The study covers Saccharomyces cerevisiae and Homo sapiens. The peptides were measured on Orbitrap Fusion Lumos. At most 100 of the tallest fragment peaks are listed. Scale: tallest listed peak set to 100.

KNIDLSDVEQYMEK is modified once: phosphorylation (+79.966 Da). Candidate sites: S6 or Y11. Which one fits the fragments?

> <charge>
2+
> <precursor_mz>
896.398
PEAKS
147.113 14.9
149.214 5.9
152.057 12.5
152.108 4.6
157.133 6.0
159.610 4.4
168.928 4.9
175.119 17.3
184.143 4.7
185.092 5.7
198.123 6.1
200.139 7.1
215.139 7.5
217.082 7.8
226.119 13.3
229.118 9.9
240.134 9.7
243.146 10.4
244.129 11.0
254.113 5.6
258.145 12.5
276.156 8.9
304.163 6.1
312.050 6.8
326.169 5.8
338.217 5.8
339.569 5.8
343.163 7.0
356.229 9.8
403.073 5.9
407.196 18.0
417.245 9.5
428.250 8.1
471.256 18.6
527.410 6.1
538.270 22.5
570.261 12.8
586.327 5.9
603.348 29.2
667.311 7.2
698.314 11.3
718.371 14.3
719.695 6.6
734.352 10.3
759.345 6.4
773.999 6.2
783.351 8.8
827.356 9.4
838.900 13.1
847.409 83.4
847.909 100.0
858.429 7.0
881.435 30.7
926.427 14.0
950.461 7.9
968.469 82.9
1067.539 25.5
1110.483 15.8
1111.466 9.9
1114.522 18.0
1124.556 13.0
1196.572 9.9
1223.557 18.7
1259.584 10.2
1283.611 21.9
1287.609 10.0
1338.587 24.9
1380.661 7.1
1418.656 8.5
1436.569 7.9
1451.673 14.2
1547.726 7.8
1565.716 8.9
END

The residue carrying it is S6: KNIDLS[Phospho]DVEQYMEK. S6, not Y11, is consistent with y4 at 570.261, y5 at 698.314 and y7 at 926.427.

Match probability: 99%
Explained peaks:
  147.11 y1
  276.16 y2
  407.20 y3
  570.26 y4
  698.31 y5
  827.36 y6
  926.43 y7
  1436.57 y11
  243.15 b2
  356.23 b3
  471.26 b4
  258.15 y2-H2O
  1110.48 y9-H3PO4
  1223.56 y10-H3PO4
  1338.59 y11-H3PO4
  1451.67 y12-H3PO4
  1565.72 y13-H3PO4
  226.12 b2-NH3
  338.22 b3-H2O
  1124.56 b10-H3PO4
  1418.66 b12-H3PO4
  847.41 precursor-H3PO4^2
  343.16 internal NID
  847.91 precursor-H3PO4^2 iso1